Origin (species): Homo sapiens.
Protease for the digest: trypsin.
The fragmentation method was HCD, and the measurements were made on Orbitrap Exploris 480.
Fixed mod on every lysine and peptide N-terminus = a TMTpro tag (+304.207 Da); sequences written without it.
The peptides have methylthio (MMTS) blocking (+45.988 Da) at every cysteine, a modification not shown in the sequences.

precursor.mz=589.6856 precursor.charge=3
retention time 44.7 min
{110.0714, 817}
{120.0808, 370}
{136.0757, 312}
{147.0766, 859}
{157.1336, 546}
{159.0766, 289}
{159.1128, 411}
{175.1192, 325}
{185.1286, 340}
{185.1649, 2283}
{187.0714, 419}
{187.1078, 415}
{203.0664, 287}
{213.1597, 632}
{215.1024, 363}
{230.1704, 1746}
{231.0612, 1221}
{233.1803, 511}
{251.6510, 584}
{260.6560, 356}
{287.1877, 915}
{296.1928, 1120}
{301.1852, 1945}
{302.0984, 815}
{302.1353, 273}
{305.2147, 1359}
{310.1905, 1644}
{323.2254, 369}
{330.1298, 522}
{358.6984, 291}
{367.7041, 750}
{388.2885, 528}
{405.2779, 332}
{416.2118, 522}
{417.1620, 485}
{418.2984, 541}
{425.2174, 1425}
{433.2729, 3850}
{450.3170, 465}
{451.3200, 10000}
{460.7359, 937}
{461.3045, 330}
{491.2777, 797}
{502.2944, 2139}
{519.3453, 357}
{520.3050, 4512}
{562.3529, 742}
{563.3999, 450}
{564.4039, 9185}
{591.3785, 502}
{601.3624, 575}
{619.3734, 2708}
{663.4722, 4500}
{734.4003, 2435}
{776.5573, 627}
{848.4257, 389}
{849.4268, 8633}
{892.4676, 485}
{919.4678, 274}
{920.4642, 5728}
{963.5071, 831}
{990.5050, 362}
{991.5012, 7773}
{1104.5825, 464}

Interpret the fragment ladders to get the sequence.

Neutral mass 1766.035 Da (precursor m/z 589.6856, 3+).

From the C-terminus, the y series, with water plus one proton (19.018) as its origin:
y1 451.3200: +432.3022 = K(+304.21)
y2 564.4039: +113.0839 = L/I
y3 663.4722: +99.0683 = V
y4 776.5573: +113.0851 = L/I
From the last y ion to the intact peptide (MH+): 990.48 = a stretch that the mass alone does not identify

In the b series, reading runs from the N-terminus and begins at a proton (1.007):
b1 433.2729: +432.2656 = Q with the terminal +304.21
b2 520.3050: +87.0321 = S
b3 619.3734: +99.0684 = V
b4 734.4003: +115.0269 = D
b5 849.4268: +115.0265 = D
b6 920.4642: +71.0374 = A
b7 991.5012: +71.0370 = A
b8 1104.5825: +113.0813 = L/I
Whole peptide (MH+, less water) minus the last b ion: 644.45 = a stretch that the mass alone does not identify

QSVDDAAIVIK matches; calculated mass 1766.043 Da. These steps cannot tell L from I.

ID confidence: 99%
Assigned peaks:
- 451.3200: y1
- 564.4039: y2
- 663.4722: y3
- 776.5573: y4
- 433.2729: b1
- 520.3050: b2
- 619.3734: b3
- 734.4003: b4
- 849.4268: b5
- 920.4642: b6
- 991.5012: b7
- 1104.5825: b8
- 502.2944: b2-H2O
- 601.3624: b3-H2O
- 405.2779: a1
- 591.3785: a3
- 892.4676: a6
- 963.5071: a7
- 157.1336: int AI-CO
- 159.0766: int DA-CO
- 159.1128: int SV-CO
- 185.1286: int AI
- 185.1649: int IV-CO
- 187.0714: int DA
- 187.1078: int SV
- 203.0664: int DD-CO
- 213.1597: int IV
- 215.1024: int VD
- 231.0612: int DD
- 302.0984: int DDA
- 302.1353: int SVD
- 330.1298: int VDD
- 417.1620: int SVDD
- 305.2147: tag ion